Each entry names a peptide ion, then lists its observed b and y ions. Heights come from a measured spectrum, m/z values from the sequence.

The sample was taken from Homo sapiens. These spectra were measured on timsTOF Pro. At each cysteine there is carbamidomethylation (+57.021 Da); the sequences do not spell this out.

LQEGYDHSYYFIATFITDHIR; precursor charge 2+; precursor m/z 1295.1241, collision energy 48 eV
425.262 ... 64% y3+
706.304 ... 41% b6+
1093.458 ... 100% b9+
1186.658 ... 39% y10+
1256.522 ... 21% b10+

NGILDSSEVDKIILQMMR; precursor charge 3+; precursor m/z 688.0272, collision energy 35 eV
285.156 ... 13% b3+
437.200 ... 30% y3+
565.258 ... 57% y4+
678.343 ... 52% y5+
775.407 ... 97% y13++
791.427 ... 13% y6+
832.921 ... 32% y14++
889.463 ... 100% y15++
904.511 ... 32% y7+
1147.633 ... 32% y9+

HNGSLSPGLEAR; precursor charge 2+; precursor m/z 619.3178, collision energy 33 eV
246.156 ... 26% y2+
252.109 ... 62% b2+
309.131 ... 53% b3+
375.199 ... 25% y3+
396.163 ... 86% b4+
509.247 ... 11% b5+
545.304 ... 28% y5+
596.279 ... 14% b6+
642.357 ... 98% y6+
729.389 ... 75% y7+
750.353 ... 44% b8+
842.473 ... 44% y8+
929.505 ... 38% y9+
986.527 ... 100% y10+
1100.569 ... 46% y11+

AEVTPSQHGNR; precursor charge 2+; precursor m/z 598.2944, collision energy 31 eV
300.155 ... 79% b3+
401.203 ... 36% b4+
483.242 ... 46% y4+
498.256 ... 66% b5+
698.333 ... 40% y6+
795.386 ... 100% y7+
896.433 ... 69% y8+
907.427 ... 49% b9+
995.502 ... 25% y9+